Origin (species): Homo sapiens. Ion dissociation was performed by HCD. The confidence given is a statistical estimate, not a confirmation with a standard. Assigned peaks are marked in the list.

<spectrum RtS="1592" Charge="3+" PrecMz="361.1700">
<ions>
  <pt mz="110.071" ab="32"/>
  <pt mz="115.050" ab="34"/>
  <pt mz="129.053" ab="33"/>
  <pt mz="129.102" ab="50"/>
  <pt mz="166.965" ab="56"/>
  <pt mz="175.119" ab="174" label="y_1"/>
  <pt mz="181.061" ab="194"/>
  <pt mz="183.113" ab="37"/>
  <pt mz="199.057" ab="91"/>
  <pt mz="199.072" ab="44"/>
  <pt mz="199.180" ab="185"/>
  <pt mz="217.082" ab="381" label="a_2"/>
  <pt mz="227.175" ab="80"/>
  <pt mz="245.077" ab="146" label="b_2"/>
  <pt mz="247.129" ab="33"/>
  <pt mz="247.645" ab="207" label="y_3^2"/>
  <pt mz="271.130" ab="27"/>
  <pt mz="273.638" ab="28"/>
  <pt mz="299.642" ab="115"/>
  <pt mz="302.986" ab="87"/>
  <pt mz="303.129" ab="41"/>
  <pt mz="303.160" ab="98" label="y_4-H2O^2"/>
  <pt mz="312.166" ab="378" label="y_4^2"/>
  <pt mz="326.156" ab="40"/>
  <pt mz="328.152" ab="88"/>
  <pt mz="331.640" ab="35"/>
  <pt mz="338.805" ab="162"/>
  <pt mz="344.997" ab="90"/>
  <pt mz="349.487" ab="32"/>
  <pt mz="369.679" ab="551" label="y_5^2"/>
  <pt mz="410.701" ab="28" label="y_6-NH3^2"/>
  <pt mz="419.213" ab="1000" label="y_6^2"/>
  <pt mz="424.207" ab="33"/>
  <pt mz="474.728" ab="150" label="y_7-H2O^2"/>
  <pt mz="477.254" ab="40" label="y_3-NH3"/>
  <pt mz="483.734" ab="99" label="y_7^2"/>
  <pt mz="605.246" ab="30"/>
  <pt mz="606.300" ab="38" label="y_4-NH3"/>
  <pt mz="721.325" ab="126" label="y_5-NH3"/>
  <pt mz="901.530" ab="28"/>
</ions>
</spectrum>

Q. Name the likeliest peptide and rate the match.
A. DEVDEYRR 0.99